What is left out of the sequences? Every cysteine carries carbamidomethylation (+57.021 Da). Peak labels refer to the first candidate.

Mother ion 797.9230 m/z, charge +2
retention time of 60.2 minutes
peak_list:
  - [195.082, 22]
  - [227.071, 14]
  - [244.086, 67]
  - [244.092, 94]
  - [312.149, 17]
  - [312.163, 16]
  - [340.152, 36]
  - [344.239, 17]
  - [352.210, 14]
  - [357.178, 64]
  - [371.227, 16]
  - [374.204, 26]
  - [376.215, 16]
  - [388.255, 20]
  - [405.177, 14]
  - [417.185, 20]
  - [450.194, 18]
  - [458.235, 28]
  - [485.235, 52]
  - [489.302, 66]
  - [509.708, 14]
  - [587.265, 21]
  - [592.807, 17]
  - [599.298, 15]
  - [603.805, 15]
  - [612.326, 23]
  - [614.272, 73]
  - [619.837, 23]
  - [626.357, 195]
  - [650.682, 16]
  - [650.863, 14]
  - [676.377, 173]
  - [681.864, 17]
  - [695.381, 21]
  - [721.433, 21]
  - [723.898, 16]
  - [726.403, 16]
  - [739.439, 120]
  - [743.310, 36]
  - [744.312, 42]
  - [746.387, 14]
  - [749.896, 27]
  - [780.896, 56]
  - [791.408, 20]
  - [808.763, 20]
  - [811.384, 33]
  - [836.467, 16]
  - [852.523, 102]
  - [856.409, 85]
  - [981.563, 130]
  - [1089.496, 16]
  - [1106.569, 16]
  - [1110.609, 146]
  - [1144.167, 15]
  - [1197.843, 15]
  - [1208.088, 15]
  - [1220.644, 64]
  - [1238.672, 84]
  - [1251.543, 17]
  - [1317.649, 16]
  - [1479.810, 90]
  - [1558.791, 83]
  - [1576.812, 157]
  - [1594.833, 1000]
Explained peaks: y3 +TQK = 376.22; y5 +LH = 626.36; y6 +L = 739.44; y10 = 1238.67; y10^2+ = 619.84; b3 +IDQ = 357.18; b7 = 856.41; y6-H2O = 721.43; y10-H2O = 1220.64; b3-NH3 = 340.15; precursor = 1594.83
Peptide candidates:
1. IDQLQEELLHTQK (about even)
2. IDQQLEELLHTQK (about even)
These differ by one swap of neighbours.

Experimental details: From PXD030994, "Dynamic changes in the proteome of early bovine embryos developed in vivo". The sample was obtained from Bos taurus. The proteins underwent trypsin digestion. Recorded on timsTOF Pro.